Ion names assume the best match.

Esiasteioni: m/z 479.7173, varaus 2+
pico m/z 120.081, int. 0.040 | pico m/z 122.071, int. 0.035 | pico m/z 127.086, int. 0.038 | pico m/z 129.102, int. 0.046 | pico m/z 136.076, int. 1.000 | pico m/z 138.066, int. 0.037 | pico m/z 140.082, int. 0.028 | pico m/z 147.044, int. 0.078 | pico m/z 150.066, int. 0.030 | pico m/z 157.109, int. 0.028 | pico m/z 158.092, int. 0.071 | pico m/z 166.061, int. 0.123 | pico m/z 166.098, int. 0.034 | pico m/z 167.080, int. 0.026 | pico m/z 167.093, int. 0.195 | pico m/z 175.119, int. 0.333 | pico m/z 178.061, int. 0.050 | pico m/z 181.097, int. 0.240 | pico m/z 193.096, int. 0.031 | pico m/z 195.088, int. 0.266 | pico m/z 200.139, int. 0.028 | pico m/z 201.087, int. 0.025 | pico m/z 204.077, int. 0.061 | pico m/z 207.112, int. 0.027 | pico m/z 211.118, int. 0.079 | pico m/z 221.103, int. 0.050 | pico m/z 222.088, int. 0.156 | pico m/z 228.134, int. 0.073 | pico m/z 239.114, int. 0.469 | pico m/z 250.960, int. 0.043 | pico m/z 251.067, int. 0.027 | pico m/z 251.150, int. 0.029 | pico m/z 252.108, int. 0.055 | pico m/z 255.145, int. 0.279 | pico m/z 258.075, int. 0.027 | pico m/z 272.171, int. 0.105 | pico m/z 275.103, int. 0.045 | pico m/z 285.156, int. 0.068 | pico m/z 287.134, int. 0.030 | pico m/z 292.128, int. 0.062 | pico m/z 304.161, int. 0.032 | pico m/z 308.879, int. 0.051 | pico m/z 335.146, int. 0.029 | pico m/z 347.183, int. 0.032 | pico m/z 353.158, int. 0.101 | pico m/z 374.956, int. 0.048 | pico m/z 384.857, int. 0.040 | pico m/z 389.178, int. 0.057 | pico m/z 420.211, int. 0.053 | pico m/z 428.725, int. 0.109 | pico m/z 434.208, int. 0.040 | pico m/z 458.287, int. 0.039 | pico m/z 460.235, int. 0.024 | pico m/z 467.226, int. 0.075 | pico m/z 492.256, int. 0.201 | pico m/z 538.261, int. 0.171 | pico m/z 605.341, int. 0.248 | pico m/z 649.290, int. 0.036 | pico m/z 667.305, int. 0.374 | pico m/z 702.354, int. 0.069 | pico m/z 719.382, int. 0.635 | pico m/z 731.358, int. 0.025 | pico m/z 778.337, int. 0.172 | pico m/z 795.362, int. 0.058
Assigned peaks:
y1	175.119
y2	304.161
y3	467.226
y4	538.261
y5	667.305
y6	795.362
b2	292.128
y1-H2O	157.109
y1-NH3	158.092
y2-NH3	287.134
y5-H2O	649.290
y6-NH3	778.337
y6-H2O++	389.178
b2-NH3	275.103
imm Y	136.076
ID: YQEAYER
P(correct): 0.99
Elemental formula: C42H59N11O15
Intensity explained: 35%
Protein match: Beta-galactosidase (GCM10007049_26880, A0A918Q544)
Measured neutral mass: 957.420 Da

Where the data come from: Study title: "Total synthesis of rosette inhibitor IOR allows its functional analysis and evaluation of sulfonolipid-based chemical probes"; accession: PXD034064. Cleaved with trypsin.